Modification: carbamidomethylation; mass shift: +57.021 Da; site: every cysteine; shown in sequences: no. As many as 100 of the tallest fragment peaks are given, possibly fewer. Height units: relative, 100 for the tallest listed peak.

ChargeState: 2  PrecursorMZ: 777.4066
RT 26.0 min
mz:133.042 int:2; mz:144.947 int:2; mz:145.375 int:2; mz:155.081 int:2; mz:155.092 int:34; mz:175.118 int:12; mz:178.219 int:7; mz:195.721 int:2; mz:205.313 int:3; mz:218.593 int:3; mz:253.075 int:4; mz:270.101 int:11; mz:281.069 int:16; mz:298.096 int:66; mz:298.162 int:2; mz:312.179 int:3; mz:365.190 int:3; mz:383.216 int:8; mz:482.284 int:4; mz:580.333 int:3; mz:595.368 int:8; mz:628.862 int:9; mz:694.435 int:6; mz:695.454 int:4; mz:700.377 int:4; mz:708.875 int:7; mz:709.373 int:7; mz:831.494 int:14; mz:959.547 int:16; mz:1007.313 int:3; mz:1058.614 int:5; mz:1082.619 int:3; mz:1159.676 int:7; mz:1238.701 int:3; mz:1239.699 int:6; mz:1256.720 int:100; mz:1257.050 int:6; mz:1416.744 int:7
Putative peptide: HCPTVQHVLVAHR
Reliability: 0.99
Modifications: only the fixed ones
Molecular formula: C67H108N24O17S
Precursor error: -3.8 ppm
Explained intensity: 77%
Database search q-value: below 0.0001
Taxon: Homo sapiens
Measured neutral mass: 1552.799 Da
Order not shown by the fragments: none
Peak assignments: 133.042 (imm(C(cam))); 175.118 (y1); 270.101 (a2); 298.096 (b2); 312.179 (y2); 365.190 (VQH internal); 383.216 (y3); 482.284 (y4); 580.333 (y10^2); 595.368 (y5); 628.862 (y11^2); 694.435 (y6); 700.377 (y12-17^2); 708.875 (y12^2); 709.373 (y12^2 iso1); 831.494 (y7); 959.547 (y8); 1058.614 (y9); 1159.676 (y10); 1238.701 (y11-18); 1239.699 (y11-17); 1256.720 (y11); 1416.744 (y12)

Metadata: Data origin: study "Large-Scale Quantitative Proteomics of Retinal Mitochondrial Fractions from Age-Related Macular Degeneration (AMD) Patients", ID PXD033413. Organism(s): Homo sapiens. Recorded for this sample: material: retinal pigment epithelium, organelle-enriched fraction; clinical group: early AMD (Minnesota Grading System stage 2). Cleavage enzyme: trypsin. Acquired on Orbitrap Fusion Lumos.